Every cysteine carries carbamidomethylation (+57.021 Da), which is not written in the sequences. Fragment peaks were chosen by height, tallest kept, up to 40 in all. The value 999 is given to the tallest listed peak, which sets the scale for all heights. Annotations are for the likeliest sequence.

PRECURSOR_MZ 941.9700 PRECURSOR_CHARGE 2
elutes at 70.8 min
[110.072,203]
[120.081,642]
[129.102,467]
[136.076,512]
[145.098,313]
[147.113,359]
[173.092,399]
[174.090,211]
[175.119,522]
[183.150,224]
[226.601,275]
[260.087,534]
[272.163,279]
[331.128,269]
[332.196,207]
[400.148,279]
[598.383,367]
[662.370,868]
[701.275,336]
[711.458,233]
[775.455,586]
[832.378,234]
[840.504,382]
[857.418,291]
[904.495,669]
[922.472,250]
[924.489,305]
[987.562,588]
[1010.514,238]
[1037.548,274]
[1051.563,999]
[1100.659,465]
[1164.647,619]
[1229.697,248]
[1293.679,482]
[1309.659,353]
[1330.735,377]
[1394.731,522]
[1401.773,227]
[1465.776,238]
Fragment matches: 175.119 -> y1; 662.370 -> y6; 775.455 -> y7; 904.495 -> y8; 1051.563 -> y9; 1164.647 -> y10; 1293.679 -> y11; 1394.731 -> y12; 1465.776 -> y13; 260.087 -> b3; 331.128 -> b4; 832.378 -> b9; 711.458 -> y7-CH4SO; 987.562 -> y9-CH4SO; 1229.697 -> y11-CH4SO; 1330.735 -> y12-CH4SO; 1401.773 -> y13-CH4SO; 400.148 -> b5-H2O; 701.275 -> b8-H2O; 145.098 -> internal-AT-CO; 173.092 -> internal-AT; 120.081 -> imm. F
Likeliest peptide: SGDASATELFELGAVM[Oxidation]LR, probability 0.99
Elemental formula: C80H131N21O29S; Mass error: +6.0 ppm; Matched intensity: 64%; Bonds covered: 11 of 17; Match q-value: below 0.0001; Precursor neutral mass: 1881.925 Da; Residues the ladder does not order: S1-D3, G13-L17

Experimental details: Sample origin: Arabidopsis thaliana. Sample details: strain: Col-0; genotype: wild type; treatment: 15N metabolic labelling. For digestion, trypsin was used. Acquisition details: instrument Orbitrap Exploris 240, fragmentation HCD.